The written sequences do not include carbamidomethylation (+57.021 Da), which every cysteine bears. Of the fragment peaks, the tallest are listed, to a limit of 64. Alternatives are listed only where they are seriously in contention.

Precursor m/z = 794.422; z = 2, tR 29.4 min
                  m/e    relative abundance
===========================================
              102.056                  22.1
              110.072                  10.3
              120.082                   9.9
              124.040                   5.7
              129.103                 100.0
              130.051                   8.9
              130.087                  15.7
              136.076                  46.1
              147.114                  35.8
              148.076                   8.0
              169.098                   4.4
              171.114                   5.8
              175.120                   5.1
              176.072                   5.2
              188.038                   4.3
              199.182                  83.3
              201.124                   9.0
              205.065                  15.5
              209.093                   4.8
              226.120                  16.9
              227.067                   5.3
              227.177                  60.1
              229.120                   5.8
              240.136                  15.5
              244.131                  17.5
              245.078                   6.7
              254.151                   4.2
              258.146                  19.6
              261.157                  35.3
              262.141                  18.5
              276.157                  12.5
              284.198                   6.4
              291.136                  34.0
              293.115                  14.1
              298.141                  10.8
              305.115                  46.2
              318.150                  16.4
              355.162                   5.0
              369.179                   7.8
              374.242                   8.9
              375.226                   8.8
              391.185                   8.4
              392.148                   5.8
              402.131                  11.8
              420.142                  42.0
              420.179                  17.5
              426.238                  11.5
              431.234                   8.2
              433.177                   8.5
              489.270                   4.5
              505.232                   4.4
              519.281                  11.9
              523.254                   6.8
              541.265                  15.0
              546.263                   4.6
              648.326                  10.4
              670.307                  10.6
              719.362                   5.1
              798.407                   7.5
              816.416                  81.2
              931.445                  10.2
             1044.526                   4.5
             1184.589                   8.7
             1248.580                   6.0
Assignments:
ion	m/z
y1	147.114
y2	276.157
y3	391.185
y4	519.281
y5	648.326
y6	719.362
y7	816.416
y8	931.445
y9	1044.526
y11	1248.580
b2	227.177
y1-H2O	129.103
y1-NH3	130.087
y2-H2O	258.146
y7-H2O	798.407
y11-CH4SO	1184.589
a2	199.182
int LLG	284.198
int PAE	298.141
int LGM[Oxidation]	318.150
int PAEK	426.238
int LLGM[Oxidation]	431.234
int GM[Oxidation]LD	433.177
int PAEKD	541.265
int PAEKDE	670.307
imm. E	102.056
Top hit: ILLGM[Oxidation]LDPAEKDEK, secure
Mods: oxidation on M5
Chemical formula: C69H118N16O24S
Calculated monoisotopic mass: 1586.8226 Da
Share of listed intensity explained: 55%
Species: Homo sapiens
Measured neutral mass: 1586.829 Da
Stretches of unproven order: G4-M5

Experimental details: This sample is of Homo sapiens origin. Sample conditions: clinical group: histologically normal; time: adult; material: B cells; extract: basic reversed-phase peptide fractionation; method: basic reversed-phase fractionation, LTQ Orbitrap Velos; fraction: 16. Dissociation method: HCD.